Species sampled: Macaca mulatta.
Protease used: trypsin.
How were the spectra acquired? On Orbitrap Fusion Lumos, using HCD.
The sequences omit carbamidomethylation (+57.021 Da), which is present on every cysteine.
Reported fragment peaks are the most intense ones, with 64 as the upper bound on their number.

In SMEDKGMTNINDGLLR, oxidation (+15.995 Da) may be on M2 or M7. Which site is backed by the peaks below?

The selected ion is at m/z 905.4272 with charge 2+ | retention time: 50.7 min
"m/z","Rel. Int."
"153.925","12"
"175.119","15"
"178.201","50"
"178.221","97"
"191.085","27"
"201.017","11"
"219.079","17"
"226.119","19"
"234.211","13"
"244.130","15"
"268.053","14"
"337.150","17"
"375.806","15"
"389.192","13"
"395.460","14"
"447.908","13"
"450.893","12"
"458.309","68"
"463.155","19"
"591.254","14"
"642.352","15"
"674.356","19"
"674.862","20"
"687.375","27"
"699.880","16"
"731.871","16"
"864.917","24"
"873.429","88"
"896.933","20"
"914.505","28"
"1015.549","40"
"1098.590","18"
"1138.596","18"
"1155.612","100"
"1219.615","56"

The modified site is M7, giving SMEDKGM[+15.9949]TNINDGLLR. Ion evidence (b4 at 463.155, y12++ at 674.356 and y11 at 1219.615) fits M7, not M2.

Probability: 0.99
Ions assigned: y1 175.119; a2 191.085; b2 219.079; y4 458.309; b4 463.155; b5 591.254; y12++ 674.356; y12++ isotope 674.862; y6 687.375; y13++ 731.871; parent-CH4SO++ 873.429; y8 914.505; y9 1015.549; y10-CH4SO 1098.590; y11-CH4SO 1155.612; y11 1219.615